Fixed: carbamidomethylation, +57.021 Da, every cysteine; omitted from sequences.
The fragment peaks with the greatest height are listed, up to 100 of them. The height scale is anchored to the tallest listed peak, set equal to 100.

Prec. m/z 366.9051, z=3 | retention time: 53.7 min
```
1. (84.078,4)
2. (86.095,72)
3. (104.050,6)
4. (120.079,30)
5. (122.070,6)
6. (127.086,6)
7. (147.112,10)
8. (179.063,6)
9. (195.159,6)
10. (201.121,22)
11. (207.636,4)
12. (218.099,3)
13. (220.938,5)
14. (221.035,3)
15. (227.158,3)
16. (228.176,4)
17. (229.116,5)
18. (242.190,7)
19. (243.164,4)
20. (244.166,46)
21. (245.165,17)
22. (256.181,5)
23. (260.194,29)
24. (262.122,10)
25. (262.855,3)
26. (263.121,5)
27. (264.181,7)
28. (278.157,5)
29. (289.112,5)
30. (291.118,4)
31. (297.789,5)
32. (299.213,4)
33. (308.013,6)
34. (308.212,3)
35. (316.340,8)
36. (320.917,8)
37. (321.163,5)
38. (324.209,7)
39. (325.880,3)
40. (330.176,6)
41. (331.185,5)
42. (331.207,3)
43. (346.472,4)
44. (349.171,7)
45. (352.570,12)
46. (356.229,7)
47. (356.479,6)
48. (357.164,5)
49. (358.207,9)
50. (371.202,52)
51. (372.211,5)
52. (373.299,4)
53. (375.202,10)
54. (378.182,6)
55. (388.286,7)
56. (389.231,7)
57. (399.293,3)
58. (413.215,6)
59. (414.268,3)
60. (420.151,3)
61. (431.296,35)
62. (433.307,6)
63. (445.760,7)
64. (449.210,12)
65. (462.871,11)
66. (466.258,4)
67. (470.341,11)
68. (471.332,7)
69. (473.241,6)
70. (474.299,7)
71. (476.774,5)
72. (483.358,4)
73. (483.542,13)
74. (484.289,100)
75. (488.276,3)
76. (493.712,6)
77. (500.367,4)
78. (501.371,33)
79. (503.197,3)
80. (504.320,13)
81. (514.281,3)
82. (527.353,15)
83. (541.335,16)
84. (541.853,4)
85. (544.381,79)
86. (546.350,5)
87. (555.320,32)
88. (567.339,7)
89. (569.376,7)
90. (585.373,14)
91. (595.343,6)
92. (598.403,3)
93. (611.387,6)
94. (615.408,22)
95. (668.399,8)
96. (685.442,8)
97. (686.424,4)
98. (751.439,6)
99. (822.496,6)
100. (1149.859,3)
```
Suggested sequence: ALADLALK(carb)LK
Posterior probability: 85%
Also possible: something else 15%
Formula: C50H91N13O14
Theoretical neutral mass: 1097.6808 Da
Matched intensity: 30%
Backbone bonds with an ion: 5 of 9
Order taken from the database: A1-L5
Annotated peaks: 544.38 [y4], 86.10 [immonium L/I], 431.30 [y3], 555.32 [b6], 260.19 [y2], 615.41 [y5], 527.35 [y4-17], 147.11 [y1], 668.40 [b7], 264.18 [y4-17^2], 356.23 [ALK(carb) internal], 466.26 [b5-18], 207.64 [y3-17^2], 308.21 [y5^2], 598.40 [y5-17], 414.27 [y3-17]

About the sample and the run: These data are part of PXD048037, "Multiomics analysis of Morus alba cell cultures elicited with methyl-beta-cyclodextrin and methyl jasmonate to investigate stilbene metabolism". Species sampled: Morus alba. Proteins were proteolysed with trypsin. The measurements used 6550 iFunnel Q-TOF LC/MS as the mass spectrometer and CID for fragmentation.